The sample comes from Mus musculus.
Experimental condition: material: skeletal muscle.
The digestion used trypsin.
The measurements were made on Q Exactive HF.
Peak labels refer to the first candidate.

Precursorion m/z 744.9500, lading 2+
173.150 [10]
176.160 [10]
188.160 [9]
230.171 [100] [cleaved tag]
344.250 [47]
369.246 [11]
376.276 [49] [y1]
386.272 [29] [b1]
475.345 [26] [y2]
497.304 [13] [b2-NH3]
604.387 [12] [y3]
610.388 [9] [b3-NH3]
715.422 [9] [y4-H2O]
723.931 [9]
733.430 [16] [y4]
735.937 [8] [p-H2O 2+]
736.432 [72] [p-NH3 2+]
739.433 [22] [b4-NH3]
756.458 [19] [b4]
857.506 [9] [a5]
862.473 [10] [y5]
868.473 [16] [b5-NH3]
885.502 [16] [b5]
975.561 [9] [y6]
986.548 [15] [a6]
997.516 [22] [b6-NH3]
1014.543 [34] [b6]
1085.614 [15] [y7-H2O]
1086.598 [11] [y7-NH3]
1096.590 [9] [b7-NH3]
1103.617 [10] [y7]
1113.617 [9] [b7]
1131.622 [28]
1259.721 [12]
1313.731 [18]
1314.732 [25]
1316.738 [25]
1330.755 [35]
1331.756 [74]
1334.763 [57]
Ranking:
1. [TMT6plex]-RQLEEEVK[TMT6plex] (0.90)
Modified residues: a TMT 6/10/11-plex tag on the N-terminus and a TMT 6/10/11-plex tag on K8
Formula: C59[13C]8H115N15[15N]2O20
Error: +9.5 ppm
Share of listed intensity explained: 61%
Bond coverage: 7 of 7
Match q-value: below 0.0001
Precursor neutral mass: 1487.885 Da